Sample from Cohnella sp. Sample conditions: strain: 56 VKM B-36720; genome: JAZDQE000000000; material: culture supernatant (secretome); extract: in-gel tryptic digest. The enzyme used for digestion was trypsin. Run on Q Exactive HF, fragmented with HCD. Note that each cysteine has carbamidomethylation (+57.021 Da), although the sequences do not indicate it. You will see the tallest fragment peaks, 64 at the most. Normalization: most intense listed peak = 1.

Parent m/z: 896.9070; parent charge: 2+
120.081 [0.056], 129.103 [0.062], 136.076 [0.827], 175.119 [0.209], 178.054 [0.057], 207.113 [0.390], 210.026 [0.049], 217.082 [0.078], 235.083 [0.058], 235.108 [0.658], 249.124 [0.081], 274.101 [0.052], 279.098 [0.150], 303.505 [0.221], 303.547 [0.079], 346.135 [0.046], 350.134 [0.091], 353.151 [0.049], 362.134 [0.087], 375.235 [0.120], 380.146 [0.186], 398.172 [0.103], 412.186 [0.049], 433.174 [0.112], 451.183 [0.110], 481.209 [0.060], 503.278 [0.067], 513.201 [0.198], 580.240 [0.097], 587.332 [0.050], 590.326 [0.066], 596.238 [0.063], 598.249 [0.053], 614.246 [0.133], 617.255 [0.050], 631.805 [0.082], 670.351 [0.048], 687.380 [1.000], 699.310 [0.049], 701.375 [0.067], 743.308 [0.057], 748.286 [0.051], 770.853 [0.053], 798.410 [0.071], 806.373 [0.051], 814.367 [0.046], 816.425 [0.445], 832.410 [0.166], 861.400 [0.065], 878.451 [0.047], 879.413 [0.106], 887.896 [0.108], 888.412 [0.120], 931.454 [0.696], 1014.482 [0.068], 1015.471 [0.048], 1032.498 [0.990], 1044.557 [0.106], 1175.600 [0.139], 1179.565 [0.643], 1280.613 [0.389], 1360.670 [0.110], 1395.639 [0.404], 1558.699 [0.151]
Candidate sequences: {"YAYDTFTDEPSQSLR": 0.99}
Formula: C79H113N19O29; Monoisotopic mass: 1791.7952 Da; Precursor mass error: +2.4 ppm; Share of listed intensity explained: 80%; Measured neutral mass: 1791.799 Da; Residues whose order the peaks leave open: Y1-A2, S11-Q12, S13-L14
Marked peaks: F immonium = 120.081, Y immonium = 136.076, y1+ = 175.119, a2+ = 207.113, internal DT = 217.082, b2+ = 235.108, internal TF = 249.124, internal YD = 279.098, internal AYD = 350.134, internal YDT-H2O = 362.134, y3+ = 375.235, internal YDT = 380.146, b3+ = 398.172, internal AYDT = 451.183, b4+ = 513.201, y5+ = 590.326, b5-H2O+ = 596.238, b5+ = 614.246, y11-H2O++ = 631.805, y6-NH3+ = 670.351, y6+ = 687.380, b6-H2O+ = 743.308, y13-H2O++ = 770.853, y7-H2O+ = 798.410, y14-H2O++ = 806.373, y7+ = 816.425, precursor-H2O++ = 887.896, y8+ = 931.454, y9-H2O+ = 1014.482, y9-NH3+ = 1015.471, y9+ = 1032.498, y10+ = 1179.565, y11+ = 1280.613, y12+ = 1395.639, y13+ = 1558.699